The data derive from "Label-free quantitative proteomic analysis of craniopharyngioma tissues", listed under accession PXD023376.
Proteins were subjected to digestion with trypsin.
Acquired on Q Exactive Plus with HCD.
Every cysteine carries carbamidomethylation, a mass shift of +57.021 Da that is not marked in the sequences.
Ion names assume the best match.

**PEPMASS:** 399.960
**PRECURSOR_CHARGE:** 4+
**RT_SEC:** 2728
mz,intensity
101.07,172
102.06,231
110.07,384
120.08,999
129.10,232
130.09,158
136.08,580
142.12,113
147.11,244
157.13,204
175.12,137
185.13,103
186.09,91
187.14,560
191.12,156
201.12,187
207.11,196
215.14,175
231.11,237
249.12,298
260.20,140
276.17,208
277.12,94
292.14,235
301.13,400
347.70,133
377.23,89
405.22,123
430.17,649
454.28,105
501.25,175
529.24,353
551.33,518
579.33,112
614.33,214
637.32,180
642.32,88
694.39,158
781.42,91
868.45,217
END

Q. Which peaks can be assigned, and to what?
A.
147.11,y1 +K
260.20,y2 +I
454.28,y4 +GH
551.33,y5 +P
276.17,y5++
301.13,b2 +YH
430.17,b3 +E
529.24,b4 +V
642.32,b5 +L
129.10,y1-H2O
130.09,y1-NH3
501.25,a4
614.33,a5
249.12,FE-CO internal
277.12,FE internal
292.14,PGH internal
405.22,PGHI internal
101.07,immonium Q
102.06,immonium E
110.07,immonium H
120.08,immonium F
136.08,immonium Y

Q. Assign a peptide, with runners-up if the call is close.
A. YHEVLQFEPGHIK
How sure: 99%
Could also be: none

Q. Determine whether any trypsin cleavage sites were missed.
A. No site was missed.

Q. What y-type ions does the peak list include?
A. y1, y2, y4 and y5.

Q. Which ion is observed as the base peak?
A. The peak at m/z 120.08 is assigned to immonium F, which represents the immonium ion of phenylalanine.

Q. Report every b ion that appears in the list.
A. b2, b3, b4 and b5.